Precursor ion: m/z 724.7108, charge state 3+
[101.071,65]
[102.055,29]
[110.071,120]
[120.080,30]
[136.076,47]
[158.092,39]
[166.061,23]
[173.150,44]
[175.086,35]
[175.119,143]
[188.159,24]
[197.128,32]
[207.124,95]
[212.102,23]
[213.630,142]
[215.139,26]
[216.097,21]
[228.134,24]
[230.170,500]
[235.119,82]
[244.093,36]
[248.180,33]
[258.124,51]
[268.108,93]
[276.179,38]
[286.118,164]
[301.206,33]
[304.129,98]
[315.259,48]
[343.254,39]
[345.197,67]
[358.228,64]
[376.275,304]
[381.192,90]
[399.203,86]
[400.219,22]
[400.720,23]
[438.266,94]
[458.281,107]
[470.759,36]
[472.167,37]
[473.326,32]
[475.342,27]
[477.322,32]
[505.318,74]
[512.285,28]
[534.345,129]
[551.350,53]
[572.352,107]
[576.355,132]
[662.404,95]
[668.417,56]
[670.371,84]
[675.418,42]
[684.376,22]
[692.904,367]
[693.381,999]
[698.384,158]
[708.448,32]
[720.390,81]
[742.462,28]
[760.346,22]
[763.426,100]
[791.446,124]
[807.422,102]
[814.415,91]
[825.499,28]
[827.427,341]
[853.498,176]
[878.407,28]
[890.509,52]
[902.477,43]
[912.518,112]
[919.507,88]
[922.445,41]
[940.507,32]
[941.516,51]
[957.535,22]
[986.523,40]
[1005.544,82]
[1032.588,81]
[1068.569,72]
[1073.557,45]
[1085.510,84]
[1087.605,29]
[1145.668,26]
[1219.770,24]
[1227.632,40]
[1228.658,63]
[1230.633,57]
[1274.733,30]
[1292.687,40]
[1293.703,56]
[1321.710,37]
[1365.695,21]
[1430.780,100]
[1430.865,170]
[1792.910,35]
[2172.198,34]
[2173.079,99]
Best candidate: [TMT6plex]-DLPLGQPHYDSPSC[Carbamidomethyl]K[TMT6plex], probability 90%
PTMs: a TMT 6/10/11-plex tag on the N-terminus, carbamidomethylation on C14 and a TMT 6/10/11-plex tag on K15 | Intensity explained: 22% | Bond coverage: 9 of 14 | Protein match: Transcription factor Gibbin (AHDC1, Q5TGY3) | Residues: 1448-1462 | Observed mass: 2171.111 Da | Order not fixed by the main ion series: P3-L4, G5-Q6, P7-H8, P12-C14
Marked peaks:
  101.071 Q immonium
  110.071 H immonium
  136.076 Y immonium
  230.170 whole tag
  345.197 b1+
  376.275 y1+
  458.281 b2+
  668.417 b4+
  720.390 y4+
  807.422 y5+
  825.499 a6+
  853.498 b6+
  922.445 y6+
  1085.510 y7+
  1087.605 b8+
  1365.695 b10+

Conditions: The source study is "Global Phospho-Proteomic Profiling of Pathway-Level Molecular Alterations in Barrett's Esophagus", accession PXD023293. Derived from Homo sapiens. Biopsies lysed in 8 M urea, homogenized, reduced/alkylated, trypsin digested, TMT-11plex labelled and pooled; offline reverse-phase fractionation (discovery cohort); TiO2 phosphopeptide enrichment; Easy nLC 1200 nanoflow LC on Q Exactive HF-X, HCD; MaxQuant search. The sample: material: esophageal biopsy; multiplexed: Barrett's esophagus, paired adjacent normal and non-Barrett's control biopsies. Proteins were cut into peptides with trypsin. Instrument used: Q Exactive HF-X. Note that fragments of known charge are reported as if singly charged.